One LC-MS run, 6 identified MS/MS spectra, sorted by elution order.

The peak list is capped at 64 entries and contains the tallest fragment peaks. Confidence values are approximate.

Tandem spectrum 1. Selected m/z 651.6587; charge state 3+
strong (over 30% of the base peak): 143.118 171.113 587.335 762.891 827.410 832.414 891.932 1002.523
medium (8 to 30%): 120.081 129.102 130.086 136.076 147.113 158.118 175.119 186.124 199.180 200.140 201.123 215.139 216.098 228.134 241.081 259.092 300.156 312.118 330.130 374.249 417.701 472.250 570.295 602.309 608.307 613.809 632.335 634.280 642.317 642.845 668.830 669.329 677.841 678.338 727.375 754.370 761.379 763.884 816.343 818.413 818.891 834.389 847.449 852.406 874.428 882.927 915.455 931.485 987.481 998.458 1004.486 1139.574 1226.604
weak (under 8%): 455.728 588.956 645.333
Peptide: GIEQ[+0.9840]AVQSHAVAEEEARK, 0.99
Modified residues: deamidation on Q4
Molecular formula: C81H133N25O31
Explained intensity: 64%
Protein match: MICOS complex subunit MIC60 (IMMT, Q16891)
Organism: Homo sapiens
Peaks accounted for:
a2+: 143.118
y16++: 891.932
b2+: 171.113
y14++: 762.891
y7+: 832.414
y15++: 827.410
y9+: 1002.523
y1-H2O+: 129.102
y16-H2O++: 882.927
y8+: 931.485
y1+: 147.113
y12-NH3++: 669.329
y11++: 613.809
y11+: 1226.604
y1-NH3+: 130.086
y3+: 374.249
y6+: 761.379
int VQ-CO: 200.140
y15-H2O++: 818.413
y10++: 570.295
y10+: 1139.574
int EQ[+0.9840]A: 330.130
y5+: 632.335
int EQ[+0.9840]A-H2O: 312.118
y15-NH3++: 818.891
int VQ: 228.134
int QS: 216.098
b3+: 300.156
int EQ[+0.9840]-H2O: 241.081
y12++ isotope: 678.338
int EQ[+0.9840]: 259.092
y12++: 677.841
y14-NH3++: 754.370
y12-H2O++: 668.830
b10-H2O+: 1004.486

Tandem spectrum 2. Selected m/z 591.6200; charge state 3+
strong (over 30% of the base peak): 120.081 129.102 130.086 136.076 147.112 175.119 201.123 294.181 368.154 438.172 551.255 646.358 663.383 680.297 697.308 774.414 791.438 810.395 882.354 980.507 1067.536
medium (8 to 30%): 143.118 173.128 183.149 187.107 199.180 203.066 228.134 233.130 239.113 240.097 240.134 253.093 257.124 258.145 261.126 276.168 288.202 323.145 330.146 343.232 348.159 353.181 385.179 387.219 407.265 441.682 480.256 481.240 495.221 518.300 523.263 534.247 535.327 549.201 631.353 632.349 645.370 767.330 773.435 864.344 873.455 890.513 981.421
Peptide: GQHDLESDVQQQLFK with an M+1 precursor, 0.90
Modified residues: none
Molecular formula: C76H118N22O27
Explained intensity: 59%
Protein match: Ubiquitin carboxyl-terminal hydrolase 24 (USP24, Q9UPU5)
Organism: Homo sapiens
Peaks accounted for:
b8+: 882.354
y6-NH3+: 774.414
y6+: 791.438
y2+: 294.181
y1+: 147.112
imm. F: 120.081
b6+: 680.297
y1-H2O+: 129.102
y5+: 663.383
b4+: 438.172
b5+: 551.255
y5-NH3+: 646.358
y1-NH3+: 130.086
int HD: 253.093
int QQ: 257.124
b9+: 981.421
y3+: 407.265
y4+: 535.327
b8-H2O+: 864.344
y4-NH3+: 518.300
y2-H2O+: 276.168
int SD: 203.066
b8++: 441.682
b3+: 323.145
b7+: 767.330
int VQ: 228.134
a5+: 523.263
y7+: 890.513
int HDLE: 495.221

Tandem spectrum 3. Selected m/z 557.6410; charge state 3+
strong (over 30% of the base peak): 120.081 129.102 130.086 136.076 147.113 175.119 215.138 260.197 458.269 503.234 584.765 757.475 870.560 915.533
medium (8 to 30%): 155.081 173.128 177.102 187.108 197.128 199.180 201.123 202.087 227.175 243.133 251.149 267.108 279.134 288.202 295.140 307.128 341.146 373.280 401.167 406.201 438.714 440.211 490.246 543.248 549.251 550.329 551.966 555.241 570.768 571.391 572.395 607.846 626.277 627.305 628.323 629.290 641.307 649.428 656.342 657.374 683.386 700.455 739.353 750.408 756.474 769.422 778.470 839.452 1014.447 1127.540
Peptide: [+43.0058]-KADVDAIHEYLLLK, 0.99
Modified residues: carbamylation on the N-terminus
Molecular formula: C76H123N19O23
Explained intensity: 53%
Protein match: Probable ATP-dependent RNA helicase DDX41 (DDX41, Q9UJV9)
Organism: Homo sapiens
Peaks accounted for:
y1-H2O+: 129.102
y1+: 147.113
imm. Y: 136.076
y1-NH3+: 130.086
b9-NH3++: 503.234
b10-NH3++: 584.765
y7++: 458.269
y7+: 915.533
y2+: 260.197
y6+: 778.470
prec-NH3+++: 551.966
b3-NH3+: 341.146
b8-NH3++: 438.714
b11-NH3++: 641.307
y13++: 750.408
y5+: 649.428
int LL-CO: 199.180
int LL: 227.175
y10++: 607.846
b6-NH3+: 626.277
y11++: 657.374
y9++: 550.329
y3+: 373.280
int HE: 267.108
b5-NH3+: 555.241
int IH: 251.149
b4-NH3+: 440.211
int ADVD: 401.167

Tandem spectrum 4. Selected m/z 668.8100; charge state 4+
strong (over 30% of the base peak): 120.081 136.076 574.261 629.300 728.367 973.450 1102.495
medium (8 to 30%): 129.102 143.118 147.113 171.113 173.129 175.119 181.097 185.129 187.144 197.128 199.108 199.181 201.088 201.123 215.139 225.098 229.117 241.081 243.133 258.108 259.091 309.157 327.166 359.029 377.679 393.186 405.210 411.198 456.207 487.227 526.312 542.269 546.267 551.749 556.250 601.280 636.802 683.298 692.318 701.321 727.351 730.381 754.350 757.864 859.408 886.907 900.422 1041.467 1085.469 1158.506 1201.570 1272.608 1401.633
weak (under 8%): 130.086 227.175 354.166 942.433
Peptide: HSSVYPTQEELEAVQ[+0.9840]NMVSHTER, 0.99
Modified residues: deamidation on Q15
Molecular formula: C112H174N32O42S
Explained intensity: 80%
Protein match: Interleukin enhancer-binding factor 3 (ILF3, Q12906)
Organism: Homo sapiens
Peaks accounted for:
b5+: 574.261
y5+: 629.300
y9+: 1102.495
y6+: 728.367
imm. Y: 136.076
y8+: 973.450
b4+: 411.198
y1+: 175.119
int EL: 243.133
a5+: 546.267
int EL-CO: 215.139
b5-H2O+: 556.250
y11++: 636.802
y7+: 859.408
int VQ[+0.9840]-CO: 201.123
y11+: 1272.608
y4+: 542.269
b2+: 225.098
int AV: 171.113
y10+: 1201.570
y12++: 701.321
y10++: 601.280
b4-H2O+: 393.186
b7-H2O+: 754.350
int VQ[+0.9840]: 229.117
y3+: 405.210
y13++: 757.864
int AV-CO: 143.118
y15++: 886.907
int EA: 201.088
int EE: 259.091
int PT-H2O: 181.097
y9++: 551.749
int EE-H2O: 241.081
y9-NH3+: 1085.469
int PTQ-H2O: 309.157
b8+: 900.422
int QE: 258.108
y8++: 487.227
int PTQE: 456.207
int PT: 199.108
b7-H2O++: 377.679
b10+: 1158.506
y12+: 1401.633
int PTQ: 327.166
y18-NH3++: 1041.467
y16-NH3++: 942.433

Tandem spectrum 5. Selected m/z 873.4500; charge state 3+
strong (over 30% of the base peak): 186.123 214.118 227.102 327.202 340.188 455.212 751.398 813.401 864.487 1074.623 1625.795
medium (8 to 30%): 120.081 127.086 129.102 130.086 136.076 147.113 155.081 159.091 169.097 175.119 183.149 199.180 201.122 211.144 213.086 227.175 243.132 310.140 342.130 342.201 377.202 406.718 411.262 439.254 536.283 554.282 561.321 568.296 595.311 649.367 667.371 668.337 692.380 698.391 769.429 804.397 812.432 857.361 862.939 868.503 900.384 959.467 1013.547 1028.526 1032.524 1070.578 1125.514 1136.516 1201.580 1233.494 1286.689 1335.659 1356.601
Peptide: NVLLDPQ[+0.9840]LVPGGGASEMAVAHALTEK, 0.90
Modified residues: deamidation on Q7
Molecular formula: C114H188N30O38S
Explained intensity: 57%
Protein match: T-complex protein 1 subunit gamma (CCT3, P49368)
Organism: Homo sapiens
Peaks accounted for:
y17+: 1625.795
y17++: 813.401
b2+: 214.118
b3+: 327.202
a2+: 186.123
int PQ[+0.9840]L: 340.188
int PQ[+0.9840]: 227.102
int LDPQ[+0.9840]: 455.212
int DPQ[+0.9840]: 342.130
int LLDP: 439.254
y1-H2O+: 129.102
y21++: 1032.524
int LLD: 342.201
y1+: 147.113
y7+: 769.429
int LL-CO: 199.180
y18++: 862.939
int LL: 227.175
y17-H2O++: 804.397
int DP: 213.086
int PG-CO: 127.086
y1-NH3+: 130.086
int Q[+0.9840]L: 243.132
y6+: 698.391
int PG: 155.081
y3+: 377.202
y10+: 1070.578
y5+: 561.321

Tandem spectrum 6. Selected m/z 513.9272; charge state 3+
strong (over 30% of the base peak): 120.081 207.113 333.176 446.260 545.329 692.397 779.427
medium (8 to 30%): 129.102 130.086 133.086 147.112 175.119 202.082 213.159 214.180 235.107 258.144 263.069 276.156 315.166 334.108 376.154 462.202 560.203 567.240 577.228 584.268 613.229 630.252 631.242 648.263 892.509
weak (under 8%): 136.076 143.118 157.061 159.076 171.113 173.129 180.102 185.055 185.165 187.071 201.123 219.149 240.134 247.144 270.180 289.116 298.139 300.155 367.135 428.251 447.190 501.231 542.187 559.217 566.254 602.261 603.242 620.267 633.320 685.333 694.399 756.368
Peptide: SNLM[+15.9949]DAISFVLGEK, 0.99
Modified residues: oxidation on M4
Molecular formula: C67H110N16O23S
Explained intensity: 88%
Protein match: Structural maintenance of chromosomes protein 1A (SMC1A, Q14683)
Organism: Homo sapiens
Peaks accounted for:
y7+: 779.427
y4+: 446.260
y3+: 333.176
y5+: 545.329
imm. F: 120.081
int SF-CO: 207.113
y6+: 692.397
b5+: 577.228
int SF: 235.107
b6+: 648.263
y1+: 147.112
b2+: 202.082
b6-NH3+: 631.242
y1-H2O+: 129.102
b3+: 315.166
b6-CH4SO+: 584.268
int M[+15.9949]D: 263.069
y2-H2O+: 258.144
int LM[+15.9949]D: 376.154
b6-H2O+: 630.252
b4+: 462.202
y1-NH3+: 130.086
int M[+15.9949]DA: 334.108
b5-NH3+: 560.203
y2+: 276.156
y8+: 892.509
int VL: 213.159
int FV-CO: 219.149
b5-H2O+: 559.217
int LG: 171.113
int FV: 247.144
int IS: 201.123
int VL-CO: 185.165
int DAI: 300.155
int LM[+15.9949]DA: 447.190
a6+: 620.267
b3-NH3+: 298.139
int VLG: 270.180
b2-NH3+: 185.055
y4-H2O+: 428.251
int DA: 187.071
int LG-CO: 143.118
int IS-CO: 173.129
int DA-CO: 159.076

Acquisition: Origin (species): Homo sapiens. Sample details: run type: fraction series; strain: HEK293; material: cells; dose: 250 µg peptide; fraction: 03. Enzyme: trypsin. Fragmentation was carried out by HCD.